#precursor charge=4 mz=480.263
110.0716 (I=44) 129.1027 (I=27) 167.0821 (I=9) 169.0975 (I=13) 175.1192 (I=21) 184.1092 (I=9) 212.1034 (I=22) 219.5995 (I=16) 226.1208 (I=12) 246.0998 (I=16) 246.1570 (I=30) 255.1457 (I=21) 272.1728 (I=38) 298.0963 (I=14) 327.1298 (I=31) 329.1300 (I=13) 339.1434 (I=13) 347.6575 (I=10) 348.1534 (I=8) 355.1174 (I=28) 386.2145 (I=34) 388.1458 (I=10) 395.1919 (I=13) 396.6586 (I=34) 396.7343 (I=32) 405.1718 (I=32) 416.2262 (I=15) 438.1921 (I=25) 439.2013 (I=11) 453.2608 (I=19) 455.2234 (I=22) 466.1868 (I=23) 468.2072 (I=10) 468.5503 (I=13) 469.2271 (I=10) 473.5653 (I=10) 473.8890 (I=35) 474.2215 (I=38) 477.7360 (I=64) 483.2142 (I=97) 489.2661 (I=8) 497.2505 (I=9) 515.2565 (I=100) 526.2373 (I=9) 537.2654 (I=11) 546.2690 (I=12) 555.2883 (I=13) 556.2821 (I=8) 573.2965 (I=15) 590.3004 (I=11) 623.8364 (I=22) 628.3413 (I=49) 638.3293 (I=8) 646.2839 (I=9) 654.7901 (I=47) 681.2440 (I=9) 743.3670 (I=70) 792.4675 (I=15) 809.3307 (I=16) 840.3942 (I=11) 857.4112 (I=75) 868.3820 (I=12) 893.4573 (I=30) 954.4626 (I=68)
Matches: {"KQQSTVPQKPHQVADAR": "90%"}
Share of listed intensity explained: 14%
Cleavages seen: 5 of 16
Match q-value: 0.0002
Protein match: Polymerase delta-interacting protein 3 (POLDIP3, A7YW33)
Protein positions: 102-118
Residues the ladder does not order: K1-T5, P7-K9, P10-D15
Labelled peaks: immonium H = 110.0716, y1 = 175.1192, b3-H2O++ = 184.1092, y2 = 246.1570, y11+++ = 416.2262, b4-NH3 = 455.2234, b5-H2O = 555.2883, b5 = 573.2965, y11++ = 623.8364, y8 = 893.4573
Likely co-fragmented peptide: KGC(+57.02)HPNDIENPR/3 at m/z 479.56, with y2 = 272.1728, y3 = 386.2145, b4 = 483.2142, y4 = 515.2565, y5 = 628.3413, y6 = 743.3670, b7 = 809.3307, y7 = 857.4112, y8 = 954.4626

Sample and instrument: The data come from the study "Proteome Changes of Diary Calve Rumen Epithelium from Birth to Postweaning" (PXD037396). The specimen is from Bos taurus. Sample conditions: strain: Holstein; material: rumen epithelium. The peptides come from proteins digested with trypsin. Fragmentation by HCD; spectra measured on Q Exactive HF.